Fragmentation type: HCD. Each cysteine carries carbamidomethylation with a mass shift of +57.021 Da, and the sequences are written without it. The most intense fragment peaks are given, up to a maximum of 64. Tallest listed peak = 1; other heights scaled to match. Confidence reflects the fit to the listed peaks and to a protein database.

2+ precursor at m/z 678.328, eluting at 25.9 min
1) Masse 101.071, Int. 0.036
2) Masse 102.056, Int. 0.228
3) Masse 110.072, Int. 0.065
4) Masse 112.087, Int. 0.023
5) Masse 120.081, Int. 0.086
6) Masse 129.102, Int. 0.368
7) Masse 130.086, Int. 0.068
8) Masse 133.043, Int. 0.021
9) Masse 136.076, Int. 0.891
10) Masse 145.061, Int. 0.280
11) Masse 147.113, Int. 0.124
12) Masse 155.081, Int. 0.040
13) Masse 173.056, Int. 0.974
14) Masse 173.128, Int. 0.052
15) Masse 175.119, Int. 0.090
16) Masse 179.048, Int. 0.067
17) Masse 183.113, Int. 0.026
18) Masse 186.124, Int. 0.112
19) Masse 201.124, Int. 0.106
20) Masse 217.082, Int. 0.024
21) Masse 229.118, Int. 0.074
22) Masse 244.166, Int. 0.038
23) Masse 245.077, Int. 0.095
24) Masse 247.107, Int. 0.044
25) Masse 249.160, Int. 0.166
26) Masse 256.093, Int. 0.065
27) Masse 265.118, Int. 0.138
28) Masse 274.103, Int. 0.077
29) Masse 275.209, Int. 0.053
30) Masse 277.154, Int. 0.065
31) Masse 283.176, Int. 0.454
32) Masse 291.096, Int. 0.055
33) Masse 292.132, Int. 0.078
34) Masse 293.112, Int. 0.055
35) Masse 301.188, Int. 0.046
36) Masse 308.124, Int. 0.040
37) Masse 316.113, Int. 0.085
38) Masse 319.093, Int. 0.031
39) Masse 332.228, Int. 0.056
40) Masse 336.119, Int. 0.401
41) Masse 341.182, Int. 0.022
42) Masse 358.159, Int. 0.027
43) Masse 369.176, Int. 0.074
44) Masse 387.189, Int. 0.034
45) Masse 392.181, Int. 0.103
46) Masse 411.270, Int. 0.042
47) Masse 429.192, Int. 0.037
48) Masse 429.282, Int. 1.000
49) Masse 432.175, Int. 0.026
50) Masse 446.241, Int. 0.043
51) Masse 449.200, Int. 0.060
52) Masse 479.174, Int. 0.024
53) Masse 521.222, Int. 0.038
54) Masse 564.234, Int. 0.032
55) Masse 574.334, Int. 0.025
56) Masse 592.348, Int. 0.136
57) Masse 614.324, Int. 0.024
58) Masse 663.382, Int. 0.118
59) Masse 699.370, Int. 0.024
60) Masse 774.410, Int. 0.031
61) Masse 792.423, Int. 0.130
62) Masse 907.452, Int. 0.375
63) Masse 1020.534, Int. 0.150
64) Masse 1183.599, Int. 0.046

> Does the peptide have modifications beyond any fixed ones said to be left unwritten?
Yes. To be listed: carbamylation on the N-terminus.

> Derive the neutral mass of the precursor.
1354.641 Da, calculated as (m/z − 1.00728) × 2.

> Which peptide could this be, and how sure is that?
(carb)-EYLDEAYPGKK (99%)

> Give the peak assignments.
[(102.06, "immonium E"), (129.10, "y1-H2O"), (130.09, "y1-NH3"), (136.08, "immonium Y"), (145.06, "a1"), (147.11, "y1"), (155.08, "internal PG"), (173.06, "b1"), (186.12, "internal GK"), (201.12, "internal LD-CO"), (217.08, "internal DE-CO"), (229.12, "internal LD"), (245.08, "internal DE"), (249.16, "internal YL-CO"), (275.21, "y2"), (277.15, "internal YL"), (283.18, "internal PGK"), (308.12, "a2"), (316.11, "internal DEA"), (332.23, "y3"), (336.12, "b2"), (358.16, "internal LDE"), (392.18, "internal YLD"), (411.27, "y4-H2O"), (429.28, "y4"), (446.24, "internal YPGK"), (449.20, "b3"), (479.17, "internal DEAY"), (521.22, "internal YLDE"), (564.23, "b4"), (592.35, "y5"), (663.38, "y6"), (774.41, "y7-H2O"), (792.42, "y7"), (907.45, "y8"), (1020.53, "y9"), (1183.60, "y10")]

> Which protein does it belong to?
Glutathione S-transferase omega-1 (GSTO1, P78417), residues 91 to 101.